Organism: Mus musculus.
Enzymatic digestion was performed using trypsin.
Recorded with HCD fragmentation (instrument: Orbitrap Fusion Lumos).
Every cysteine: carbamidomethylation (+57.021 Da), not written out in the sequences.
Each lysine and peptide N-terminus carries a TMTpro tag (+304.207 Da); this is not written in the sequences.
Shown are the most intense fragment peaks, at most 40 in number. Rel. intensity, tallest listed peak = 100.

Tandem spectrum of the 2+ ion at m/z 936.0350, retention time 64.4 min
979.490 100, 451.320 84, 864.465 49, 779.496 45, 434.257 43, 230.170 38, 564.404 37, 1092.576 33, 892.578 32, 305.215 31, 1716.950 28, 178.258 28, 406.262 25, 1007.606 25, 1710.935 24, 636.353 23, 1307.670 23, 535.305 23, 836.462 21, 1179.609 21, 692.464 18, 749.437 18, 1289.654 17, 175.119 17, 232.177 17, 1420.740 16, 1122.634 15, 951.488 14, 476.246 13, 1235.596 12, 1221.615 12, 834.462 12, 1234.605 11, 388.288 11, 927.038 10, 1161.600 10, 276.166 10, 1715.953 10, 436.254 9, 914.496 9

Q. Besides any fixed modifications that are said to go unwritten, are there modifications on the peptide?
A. Negative.

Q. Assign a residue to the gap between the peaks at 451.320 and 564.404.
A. Gap: 113.084 | Match: leucine or isoleucine (L/I) | Residue mass: 113.084

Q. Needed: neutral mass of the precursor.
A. 1870.055 Da, which is the difference m/z − 1.00728 multiplied by 2.

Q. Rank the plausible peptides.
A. ETTLDDISQIK
Confidence: firm

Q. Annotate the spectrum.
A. 451.320 -> y1; 564.404 -> y2; 692.464 -> y3; 779.496 -> y4; 892.578 -> y5; 1007.606 -> y6; 1122.634 -> y7; 434.257 -> b1; 535.305 -> b2; 636.353 -> b3; 749.437 -> b4; 864.465 -> b5; 979.490 -> b6; 1092.576 -> b7; 1179.609 -> b8; 1307.670 -> b9; 1420.740 -> b10; 1161.600 -> b8-18; 1289.654 -> b9-18; 406.262 -> a1; 927.038 -> precursor-18^2; 305.215 -> whole tag

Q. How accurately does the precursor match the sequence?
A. Taking 936.0345 as the calculated m/z, the error equals +0.5 ppm.